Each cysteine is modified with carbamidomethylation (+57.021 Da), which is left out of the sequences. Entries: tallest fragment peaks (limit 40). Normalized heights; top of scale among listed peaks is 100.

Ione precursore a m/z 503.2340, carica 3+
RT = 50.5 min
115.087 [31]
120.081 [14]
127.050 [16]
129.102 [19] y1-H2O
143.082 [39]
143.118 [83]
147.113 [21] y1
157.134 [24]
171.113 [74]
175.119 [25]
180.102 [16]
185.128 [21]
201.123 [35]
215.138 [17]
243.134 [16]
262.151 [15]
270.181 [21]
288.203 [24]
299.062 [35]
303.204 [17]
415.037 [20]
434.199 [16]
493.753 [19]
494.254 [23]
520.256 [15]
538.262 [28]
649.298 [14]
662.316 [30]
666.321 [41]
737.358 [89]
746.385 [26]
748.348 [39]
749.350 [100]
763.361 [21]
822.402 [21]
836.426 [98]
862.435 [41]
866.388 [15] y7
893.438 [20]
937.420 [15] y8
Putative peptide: GDVDLAAANDCMKK (60%)
Likely interfering peptide: AVVAQSFER, charge 2, m/z 503.77; its peaks: b2 171.11, y1 175.12, b3 270.18, y4 538.26, y5 666.32, y6 737.36, y7 836.43

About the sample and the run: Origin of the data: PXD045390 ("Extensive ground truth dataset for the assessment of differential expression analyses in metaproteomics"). Proteolytic enzyme: trypsin. These are HCD spectra acquired on Orbitrap Exploris 480.